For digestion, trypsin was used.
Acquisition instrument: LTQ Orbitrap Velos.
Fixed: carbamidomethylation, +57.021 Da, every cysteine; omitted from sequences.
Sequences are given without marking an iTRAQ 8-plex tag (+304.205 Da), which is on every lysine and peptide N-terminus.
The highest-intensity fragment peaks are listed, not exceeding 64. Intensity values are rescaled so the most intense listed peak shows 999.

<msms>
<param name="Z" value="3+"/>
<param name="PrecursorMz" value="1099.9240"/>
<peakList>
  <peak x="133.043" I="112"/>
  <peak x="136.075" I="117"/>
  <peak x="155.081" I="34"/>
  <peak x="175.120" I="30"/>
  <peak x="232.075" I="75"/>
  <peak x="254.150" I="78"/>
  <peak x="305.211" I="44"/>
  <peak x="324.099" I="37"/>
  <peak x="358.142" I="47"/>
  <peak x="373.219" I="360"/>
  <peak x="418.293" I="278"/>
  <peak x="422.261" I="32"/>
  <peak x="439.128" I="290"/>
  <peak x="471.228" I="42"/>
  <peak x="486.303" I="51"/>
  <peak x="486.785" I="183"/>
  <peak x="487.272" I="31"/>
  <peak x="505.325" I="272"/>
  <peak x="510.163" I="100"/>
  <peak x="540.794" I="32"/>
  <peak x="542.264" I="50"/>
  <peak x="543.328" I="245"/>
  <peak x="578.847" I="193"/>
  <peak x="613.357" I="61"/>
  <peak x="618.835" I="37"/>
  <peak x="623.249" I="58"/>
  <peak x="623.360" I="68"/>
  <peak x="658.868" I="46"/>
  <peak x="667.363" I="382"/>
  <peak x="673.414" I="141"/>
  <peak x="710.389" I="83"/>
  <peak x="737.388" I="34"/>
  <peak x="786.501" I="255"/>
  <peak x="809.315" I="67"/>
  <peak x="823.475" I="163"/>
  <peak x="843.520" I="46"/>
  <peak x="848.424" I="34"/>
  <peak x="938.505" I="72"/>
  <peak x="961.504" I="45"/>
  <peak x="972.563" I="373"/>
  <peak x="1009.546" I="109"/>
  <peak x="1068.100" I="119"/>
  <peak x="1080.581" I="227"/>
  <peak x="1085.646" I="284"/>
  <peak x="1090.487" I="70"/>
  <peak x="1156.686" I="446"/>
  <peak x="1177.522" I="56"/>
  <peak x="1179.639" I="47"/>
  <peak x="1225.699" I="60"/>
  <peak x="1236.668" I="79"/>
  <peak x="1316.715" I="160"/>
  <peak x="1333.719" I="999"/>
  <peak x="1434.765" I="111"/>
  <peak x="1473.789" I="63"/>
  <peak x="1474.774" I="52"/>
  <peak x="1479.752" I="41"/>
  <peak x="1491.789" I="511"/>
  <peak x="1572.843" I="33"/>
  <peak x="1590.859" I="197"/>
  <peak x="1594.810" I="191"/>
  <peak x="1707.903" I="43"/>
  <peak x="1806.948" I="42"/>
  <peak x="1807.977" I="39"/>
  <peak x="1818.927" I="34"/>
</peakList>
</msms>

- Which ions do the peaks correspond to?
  {"133.043": "immonium C(cam)", "136.075": "immonium Y", "155.081": "internal PG", "175.120": "y1", "232.075": "internal AC", "254.150": "internal PGV", "305.211": "cleaved tag", "324.099": "internal CY", "373.219": "y3", "418.293": "b1", "439.128": "internal CYD", "486.303": "y4", "505.325": "b2", "510.163": "internal ACYD", "540.794": "y10²⁺", "618.835": "y12²⁺", "623.360": "y5", "667.363": "y13²⁺", "673.414": "b4", "710.389": "y6", "737.388": "y15-H2O²⁺", "786.501": "b5", "823.475": "y7", "843.520": "b6", "938.505": "y8", "972.563": "b7", "1009.546": "y9", "1080.581": "y10", "1085.646": "b8", "1156.686": "b9", "1179.639": "y11", "1236.668": "y12", "1316.715": "b10", "1333.719": "y13", "1434.765": "y14", "1473.789": "y15-H2O", "1474.774": "y15-NH3", "1491.789": "y15", "1572.843": "y16-H2O", "1590.859": "y16", "1594.810": "b12", "1707.903": "b13", "1806.948": "b14"}

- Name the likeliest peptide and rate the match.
  1. LSPAIGELACYDIVGTPGVAADLSHIPTR - confident, 99%

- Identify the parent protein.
  malate dehydrogenase (MDH, B7GEG9), residues 48 to 76.